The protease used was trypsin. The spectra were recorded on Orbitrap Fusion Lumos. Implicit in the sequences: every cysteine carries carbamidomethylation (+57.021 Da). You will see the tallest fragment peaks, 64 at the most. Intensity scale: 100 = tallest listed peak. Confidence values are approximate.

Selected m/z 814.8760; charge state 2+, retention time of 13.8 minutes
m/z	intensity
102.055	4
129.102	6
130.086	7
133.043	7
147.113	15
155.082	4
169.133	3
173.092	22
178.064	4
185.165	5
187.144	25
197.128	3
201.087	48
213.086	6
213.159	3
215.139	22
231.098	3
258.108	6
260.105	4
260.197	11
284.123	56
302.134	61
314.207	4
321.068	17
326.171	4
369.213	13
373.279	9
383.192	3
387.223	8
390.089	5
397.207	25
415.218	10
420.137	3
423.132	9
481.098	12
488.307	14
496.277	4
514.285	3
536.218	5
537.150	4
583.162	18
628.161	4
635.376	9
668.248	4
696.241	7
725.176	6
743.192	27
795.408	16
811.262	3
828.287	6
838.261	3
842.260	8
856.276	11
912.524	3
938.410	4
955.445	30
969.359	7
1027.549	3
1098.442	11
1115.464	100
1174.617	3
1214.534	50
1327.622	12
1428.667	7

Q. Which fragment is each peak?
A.
y8	1115.464
b3	302.134
b3-H2O	284.123
y9	1214.534
b2	201.087
int TL-CO	187.144
b4-H2O	397.207
int TL	215.139
a2	173.092
int CCFD	583.162
int CC	321.068
y6	795.408
y1	147.113
y4	488.307
y10	1327.622
int CCC	481.098
y2	260.197
y8-NH3	1098.442
b4	415.218
y5	635.376
int CFD	423.132
y3	373.279
a4	387.223
y11	1428.667
y1-NH3	130.086
immonium C(cam)	133.043
y1-H2O	129.102
int ET-H2O	213.086
int LV-CO	185.165
int CFDL	536.218
y7-NH3	938.410
int TLV	314.207
int VC	260.105
immonium E	102.055
b5-H2O	496.277
int LV	213.159
int VCC	420.137
int ET	231.098
int TL-H2O	197.128
b5	514.285

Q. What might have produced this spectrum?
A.
1. AETLVCCCFDLLK: 99%

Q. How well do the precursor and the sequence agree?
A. The mass error is -2.1 ppm, as the calculated m/z is 814.8777.

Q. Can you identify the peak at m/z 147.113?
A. It is y1 at m/z 147.113: the last residue (K), charge 1+.

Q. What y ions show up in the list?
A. y1, y2, y3, y4, y5, y6, y8, y9, y10 and y11.

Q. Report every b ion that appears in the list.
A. b2, b3, b4 and b5.